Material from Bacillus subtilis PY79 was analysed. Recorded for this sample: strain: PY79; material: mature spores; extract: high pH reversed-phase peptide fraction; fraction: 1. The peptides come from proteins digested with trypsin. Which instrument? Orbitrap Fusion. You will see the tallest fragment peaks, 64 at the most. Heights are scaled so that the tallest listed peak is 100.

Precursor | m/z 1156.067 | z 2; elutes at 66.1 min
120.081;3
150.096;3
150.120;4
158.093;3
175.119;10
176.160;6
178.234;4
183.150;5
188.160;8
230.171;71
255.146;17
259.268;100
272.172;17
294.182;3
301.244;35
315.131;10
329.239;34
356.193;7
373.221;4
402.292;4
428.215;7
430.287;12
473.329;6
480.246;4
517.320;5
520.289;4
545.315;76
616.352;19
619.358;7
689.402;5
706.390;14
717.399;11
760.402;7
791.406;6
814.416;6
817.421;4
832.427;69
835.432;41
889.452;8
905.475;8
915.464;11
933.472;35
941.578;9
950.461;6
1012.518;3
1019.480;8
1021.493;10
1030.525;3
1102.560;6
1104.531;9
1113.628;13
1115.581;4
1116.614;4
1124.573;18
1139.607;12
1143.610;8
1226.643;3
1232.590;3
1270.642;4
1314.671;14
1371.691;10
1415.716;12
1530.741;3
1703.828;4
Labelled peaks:
120.081	F immonium
158.093	y1-NH3
175.119	y1
230.171	tag ion
255.146	y2-NH3
272.172	y2
301.244	a1
329.239	b1
356.193	y3-NH3
373.221	y3
402.292	a2
430.287	b2
517.320	a3
520.289	y4
545.315	b3
616.352	b4
619.358	y5
689.402	a5
706.390	y6
717.399	b5
814.416	b6-H2O
817.421	y7-H2O
832.427	b6
835.432	y7
905.475	a7
915.464	b7-H2O
933.472	b7
950.461	y8
1012.518	b8-H2O
1021.493	y9
1030.525	b8
1104.531	y10-CH4SO
1143.610	b9
1226.643	b10-CH4SO
1314.671	y12-CH4SO
1415.716	y13-CH4SO
1530.741	y14-CH4SO
ID: [TMT6plex]-VTDATDTPIM[Oxidation]ADESVFTPR, 99%
Mods: a TMT 6/10/11-plex tag on the N-terminus and oxidation on M10 | Formula: C96[13C]4H160N23[15N]O36S | Monoisotopic mass: 2310.1252 Da | Explained intensity: 69% | Bond coverage: 18 of 18 | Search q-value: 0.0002 | Stretches of unproven order: none